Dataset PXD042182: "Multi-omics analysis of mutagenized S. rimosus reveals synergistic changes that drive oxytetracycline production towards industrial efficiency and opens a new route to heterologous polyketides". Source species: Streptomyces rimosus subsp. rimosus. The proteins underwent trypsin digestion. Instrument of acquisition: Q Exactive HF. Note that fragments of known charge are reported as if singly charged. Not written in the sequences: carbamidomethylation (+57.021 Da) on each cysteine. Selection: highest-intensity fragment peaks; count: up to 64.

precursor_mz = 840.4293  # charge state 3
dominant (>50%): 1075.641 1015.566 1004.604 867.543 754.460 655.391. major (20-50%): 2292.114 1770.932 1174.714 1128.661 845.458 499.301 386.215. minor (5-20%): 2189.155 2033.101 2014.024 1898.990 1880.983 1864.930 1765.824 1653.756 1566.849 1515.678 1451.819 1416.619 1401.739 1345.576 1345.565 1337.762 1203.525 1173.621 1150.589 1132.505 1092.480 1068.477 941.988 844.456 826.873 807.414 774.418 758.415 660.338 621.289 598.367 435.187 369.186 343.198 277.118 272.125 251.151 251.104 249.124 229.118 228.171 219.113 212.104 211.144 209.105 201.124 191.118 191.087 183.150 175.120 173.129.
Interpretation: VKDYDQGFDNYVAHLVGVLPNR [very strong, 99%]
Error: +2.2 ppm
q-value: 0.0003
Protein match: Phosphoglucosamine mutase (glmM, A0ABY3Z3M7)
Residues: 155-176
Species: Streptomyces rimosus
Observed mass: 2518.266 Da
Ion assignments:
* 175.120 = y1
* 386.215 = y3
* 499.301 = y4
* 598.367 = y5
* 655.391 = y6
* 754.460 = y7
* 867.543 = y8
* 1004.604 = y9
* 1075.641 = y10
* 1174.714 = y11
* 1337.762 = y12
* 1451.819 = y13
* 1566.849 = y14
* 1770.932 = y16
* 1898.990 = y17
* 2014.024 = y18
* 2292.114 = y20
* 228.171 = b2
* 343.198 = b3
* 621.289 = b5
* 1345.565 = b11
* 1515.678 = b13
* 826.873 = b14++
* 1765.824 = b15
* 369.186 = y3-NH3
* 1880.983 = y17-H2O
* 211.144 = b2-NH3
* 209.105 = internal-AH
* 212.104 = internal-PN
* 251.151 = internal-HL